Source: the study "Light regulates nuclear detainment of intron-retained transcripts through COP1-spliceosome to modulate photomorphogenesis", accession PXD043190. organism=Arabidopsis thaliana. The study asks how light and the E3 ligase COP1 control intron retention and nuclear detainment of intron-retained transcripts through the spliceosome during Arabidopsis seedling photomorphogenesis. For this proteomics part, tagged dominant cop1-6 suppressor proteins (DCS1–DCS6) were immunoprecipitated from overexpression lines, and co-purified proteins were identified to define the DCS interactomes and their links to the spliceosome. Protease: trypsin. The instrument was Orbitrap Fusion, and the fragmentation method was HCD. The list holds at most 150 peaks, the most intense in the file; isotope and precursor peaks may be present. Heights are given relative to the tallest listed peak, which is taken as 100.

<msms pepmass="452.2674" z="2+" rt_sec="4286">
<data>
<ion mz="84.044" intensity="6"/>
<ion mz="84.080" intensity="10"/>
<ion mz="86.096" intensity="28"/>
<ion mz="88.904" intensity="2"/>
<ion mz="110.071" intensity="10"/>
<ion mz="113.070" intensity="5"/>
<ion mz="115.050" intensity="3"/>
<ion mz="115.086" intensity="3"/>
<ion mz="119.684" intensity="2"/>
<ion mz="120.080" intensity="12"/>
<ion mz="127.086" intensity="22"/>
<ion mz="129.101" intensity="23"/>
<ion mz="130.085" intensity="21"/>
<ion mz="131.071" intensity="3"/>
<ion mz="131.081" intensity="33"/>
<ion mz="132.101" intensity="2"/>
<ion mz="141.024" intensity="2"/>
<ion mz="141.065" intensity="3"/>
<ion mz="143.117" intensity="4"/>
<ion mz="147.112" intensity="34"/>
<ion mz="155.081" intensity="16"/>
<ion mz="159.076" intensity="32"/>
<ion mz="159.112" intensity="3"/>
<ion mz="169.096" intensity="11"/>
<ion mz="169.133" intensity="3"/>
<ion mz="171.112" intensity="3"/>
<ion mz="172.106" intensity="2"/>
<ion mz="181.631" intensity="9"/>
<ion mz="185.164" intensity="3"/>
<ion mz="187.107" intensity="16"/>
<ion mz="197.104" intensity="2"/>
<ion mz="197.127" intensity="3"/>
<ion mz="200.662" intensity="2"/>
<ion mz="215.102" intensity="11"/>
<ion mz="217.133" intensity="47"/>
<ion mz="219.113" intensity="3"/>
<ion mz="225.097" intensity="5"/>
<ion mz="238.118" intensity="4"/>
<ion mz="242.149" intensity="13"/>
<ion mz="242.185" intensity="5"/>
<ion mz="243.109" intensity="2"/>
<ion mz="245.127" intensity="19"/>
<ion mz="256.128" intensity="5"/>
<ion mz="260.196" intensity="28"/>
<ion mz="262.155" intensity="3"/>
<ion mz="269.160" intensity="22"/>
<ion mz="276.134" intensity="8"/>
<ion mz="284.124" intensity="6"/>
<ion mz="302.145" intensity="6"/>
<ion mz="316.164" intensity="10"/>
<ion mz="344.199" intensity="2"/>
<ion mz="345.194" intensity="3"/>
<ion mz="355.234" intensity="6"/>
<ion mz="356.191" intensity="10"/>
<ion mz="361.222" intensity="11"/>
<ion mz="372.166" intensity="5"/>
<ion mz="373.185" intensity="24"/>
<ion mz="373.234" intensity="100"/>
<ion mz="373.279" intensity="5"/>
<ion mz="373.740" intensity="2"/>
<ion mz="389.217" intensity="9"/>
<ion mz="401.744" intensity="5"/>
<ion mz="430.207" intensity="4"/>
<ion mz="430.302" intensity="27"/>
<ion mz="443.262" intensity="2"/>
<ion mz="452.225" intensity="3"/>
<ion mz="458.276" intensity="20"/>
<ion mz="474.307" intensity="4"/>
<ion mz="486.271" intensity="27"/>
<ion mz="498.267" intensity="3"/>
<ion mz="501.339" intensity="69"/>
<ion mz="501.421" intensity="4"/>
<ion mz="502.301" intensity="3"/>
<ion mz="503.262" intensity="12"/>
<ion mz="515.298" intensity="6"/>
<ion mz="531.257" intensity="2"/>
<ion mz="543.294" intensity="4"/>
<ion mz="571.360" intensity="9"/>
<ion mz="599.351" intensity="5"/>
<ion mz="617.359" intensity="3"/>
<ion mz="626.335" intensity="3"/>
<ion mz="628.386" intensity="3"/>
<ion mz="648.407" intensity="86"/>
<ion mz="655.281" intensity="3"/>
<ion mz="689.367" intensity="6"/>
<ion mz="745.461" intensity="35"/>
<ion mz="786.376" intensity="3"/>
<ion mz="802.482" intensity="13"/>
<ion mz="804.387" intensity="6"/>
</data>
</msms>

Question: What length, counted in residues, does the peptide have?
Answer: Residues: 9.

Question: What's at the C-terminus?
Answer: K = lysine.

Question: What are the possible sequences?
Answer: TGPFAGILK (prob. 0.99)

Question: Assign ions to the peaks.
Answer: {"84.080": "imm. K-NH3", "86.096": "imm. L/I", "120.080": "imm. F", "127.086": "internal GP-CO", "129.101": "y1-H2O+", "130.085": "y1-NH3+", "131.081": "a2+", "141.065": "b2-H2O+", "143.117": "internal GI-CO", "147.112": "y1+", "155.081": "internal GP", "159.076": "b2+", "171.112": "internal GI", "217.133": "internal PF-CO", "219.113": "internal FA", "238.118": "b3-H2O+", "242.149": "internal AGI", "242.185": "y2-H2O+", "245.127": "internal PF", "256.128": "b3+", "260.196": "y2+", "276.134": "internal FAG", "316.164": "internal PFA", "355.234": "internal AGIL", "373.185": "internal GPFA", "373.234": "y7++", "373.279": "y3+", "373.740": "y7++ isotope", "389.217": "internal FAGI", "401.744": "y8++", "430.302": "y4+", "443.262": "precursor-H2O++", "486.271": "internal PFAGI", "501.339": "y5+", "503.262": "a6+", "531.257": "b6+", "599.351": "internal PFAGIL", "626.335": "b7-H2O+", "648.407": "y6+", "745.461": "y7+", "802.482": "y8+"}